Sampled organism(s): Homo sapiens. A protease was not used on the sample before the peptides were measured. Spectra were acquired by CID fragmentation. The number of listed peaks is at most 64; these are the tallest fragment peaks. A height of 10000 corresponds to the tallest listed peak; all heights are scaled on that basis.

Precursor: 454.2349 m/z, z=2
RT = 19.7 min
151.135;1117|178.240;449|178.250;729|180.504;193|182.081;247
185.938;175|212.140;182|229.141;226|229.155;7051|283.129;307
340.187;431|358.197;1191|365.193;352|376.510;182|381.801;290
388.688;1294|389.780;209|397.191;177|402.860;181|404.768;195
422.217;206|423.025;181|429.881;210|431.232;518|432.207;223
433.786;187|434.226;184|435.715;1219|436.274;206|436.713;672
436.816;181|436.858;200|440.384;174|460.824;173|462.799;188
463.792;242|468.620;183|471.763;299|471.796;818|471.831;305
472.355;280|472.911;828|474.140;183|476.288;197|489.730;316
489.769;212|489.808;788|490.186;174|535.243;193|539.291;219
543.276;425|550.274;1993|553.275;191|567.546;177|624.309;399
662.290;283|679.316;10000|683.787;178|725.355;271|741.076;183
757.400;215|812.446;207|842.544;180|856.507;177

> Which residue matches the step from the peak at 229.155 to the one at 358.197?
The gap comes to 129.042. The residue that fits is glutamate (E), residue mass 129.043.

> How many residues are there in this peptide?
Number of residues: 8.

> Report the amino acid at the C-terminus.
Leucine or isoleucine [L/I].

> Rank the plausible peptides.
- HVQGQEPL	very strong

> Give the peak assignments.
y2 229.155, y3-H2O 340.187, y3 358.197, b3 365.193, b7 2+ 388.688, b4 422.217, y5 543.276, b5 550.274, b6-NH3 662.290, b6 679.316

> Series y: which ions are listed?
y2, y3 and y5.